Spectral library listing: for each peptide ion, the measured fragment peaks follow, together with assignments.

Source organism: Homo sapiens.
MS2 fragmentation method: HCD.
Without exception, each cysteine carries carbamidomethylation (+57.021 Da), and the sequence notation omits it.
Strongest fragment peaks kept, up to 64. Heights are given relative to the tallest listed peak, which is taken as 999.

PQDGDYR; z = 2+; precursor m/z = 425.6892
115.087 99
136.077 20 imm Y
141.154 10
159.126 12
168.646 13
173.059 13
175.120 39 y1
180.723 12
198.125 123 a2
226.119 305 b2
321.154 17 y2-NH3
338.183 999 y2
341.147 75 b3
417.178 94 precursor-NH3 2+
496.167 122 b5-NH3
510.234 131 y4
513.196 381 b5
519.356 21
595.757 19
625.259 525 y5
718.290 22
736.295 88 y6-NH3
739.418 26
753.318 348 y6
Probability correct: 0.99

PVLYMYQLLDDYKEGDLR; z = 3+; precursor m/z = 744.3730
129.102 59
136.076 176 imm Y
169.133 925 a2
175.119 76 y1
181.097 35
197.128 776 b2
213.160 32 internal-VL
219.112 37
249.160 99 internal-LY-CO
267.116 125 internal-YM-CO
271.176 32 y2-NH3
277.154 167 internal-LY
288.203 999 y2
292.129 150 internal-YQ
295.110 104 internal-YM
310.212 316 b3
363.173 31
405.214 64 internal-YQL
408.195 64 internal-LYM
423.170 101 internal-MYQ
440.731 41 y7 2+
445.280 90 a4
460.251 109 y4
473.277 112 b4
528.321 33
536.256 58 internal-MYQL
543.266 30
571.263 31
586.234 37 internal-YMYQ
589.295 166 y5
604.317 69 b5
649.337 37
668.840 56 y11 2+
699.320 58
717.387 111 y6
723.862 43 y12-H2O 2+
724.363 54 y12-NH3 2+
732.874 52 y12 2+
767.381 37 b6
812.403 44
814.402 181 y13 2+
871.900 31
879.921 165 y14 2+
880.439 291
895.441 51 b7
961.452 194 y15 2+
995.477 174 y8
1008.523 33 b8
1009.498 47
1017.997 255 y16 2+
1067.520 57
1110.505 356 y9
1223.590 314 y10
1336.672 227 y11
1340.599 55
1447.692 49
1448.722 28
1464.729 69 y12
1471.628 29
1627.795 53 y13
1628.760 42
1634.689 48
1747.802 45
1748.770 44
Probability correct: 0.99

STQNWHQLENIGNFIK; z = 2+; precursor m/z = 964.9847
110.072 149 imm H
113.422 50
116.238 47
120.082 403 imm F
127.075 53
129.103 81 y1-H2O
130.087 58 y1-NH3
139.803 56
143.082 55
145.038 54
147.113 167 y1
161.038 59
174.063 76
175.144 125
189.087 68 b2
214.156 86
228.099 190
243.111 73 internal-QN
258.179 75
260.196 151 y2
276.192 131
299.135 89 b3-H2O
319.139 101 internal-GNF
325.035 204
390.234 91 y3-NH3
396.070 715
431.192 123 b4
447.256 999
467.107 178
493.129 88
578.332 461 y5
631.320 107
676.325 115 b11 2+
689.657 98
691.413 130 y6
705.332 110
754.336 180 b6
771.359 118
805.461 177 y7
824.338 127
882.393 166 b7
911.377 448
922.443 128
934.503 132 y8
956.474 409 precursor-NH3 2+
995.485 159 b8
1047.593 445 y9
1104.553 183
1124.505 137 b9
1175.650 409 y10
1234.594 189
1239.570 154
1312.704 472 y11
1335.642 168
1351.647 179 b11
1391.664 758
1393.696 216
1462.711 177
Probability correct: 0.99

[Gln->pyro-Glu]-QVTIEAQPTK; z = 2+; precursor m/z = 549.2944
110.071 22
129.102 50 y1-H2O
130.086 43 y1-NH3
147.113 87 y1
166.061 36
169.133 36
171.113 18 internal-PT-CO
175.119 62
183.113 70 a2
187.144 351 internal-TI-CO
199.107 41 internal-PT
200.102 17 internal-AQ
201.124 19 internal-VT
209.141 13
211.107 53 b2
215.139 112 internal-TI
219.133 11
232.140 45
237.134 72
239.138 15
243.133 72 internal-IE
248.160 56 y2
284.159 15 a3
294.144 81 b3-H2O
309.190 14
311.135 35 internal-EAQ-H2O
312.155 228 b3
314.169 15 internal-IEA
327.202 62 y3-H2O
329.144 23 internal-EAQ
344.180 13 internal-TIE
345.213 747 y3
351.220 16
375.061 15
379.234 187
393.719 38 y7 2+
397.243 137 a4
407.229 129 b4-H2O
425.239 103 b4
455.261 51 y4-H2O
456.247 98 y4-NH3
457.245 16
473.271 23 y4
498.762 18
506.722 12
544.230 19
544.309 372 y5
554.282 56 b5
569.328 13
616.335 14
655.341 165 y6-H2O
656.336 44
673.351 999 y6
677.310 12
703.373 12
722.383 12
744.368 16
745.371 46
786.435 154 y7
813.286 22
858.450 54
859.457 88
887.481 44 y8
1053.998 14
Probability correct: 0.99

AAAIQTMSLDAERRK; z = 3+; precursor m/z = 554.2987
101.071 182 imm Q
102.055 59 imm E
104.053 94 imm M
110.072 329
115.087 651 a2
129.103 402 y1-H2O
130.086 57 y1-NH3
131.118 66
133.043 126
136.076 250
143.082 999 b2
147.113 94 y1
156.077 126
157.097 91
157.134 476 internal-AI-CO
169.097 252
175.087 73
175.119 153
184.108 53
185.092 77
185.128 97 internal-AI
195.088 82
201.124 107 internal-SL
205.100 57
212.103 91 internal-QT-H2O
213.070 72
214.119 585 b3
230.113 79 internal-QT
239.114 201
242.150 99 internal-IQ
266.154 99
299.208 88
313.210 72 internal-RR
330.201 210 y5 2+
357.250 71
423.725 81
442.289 63 y3-NH3
459.316 104 y3
487.774 80 y8 2+
489.247 95
531.299 61
539.770 246
594.793 116
595.287 131
603.812 352 y10 2+
642.368 54 y5-NH3
650.330 130
650.822 114
654.268 100
658.840 144 y11-H2O 2+
659.336 310 y11-NH3 2+
659.396 148 y5
667.846 417 y11 2+
683.346 53
695.860 149
724.388 175 y12 2+
757.395 107 y6-NH3
759.907 235 y13 2+
769.295 71
870.344 68
870.489 107
957.518 84 y8-NH3
1088.548 54 y9-NH3
1189.595 62 y10-NH3
Probability correct: 0.99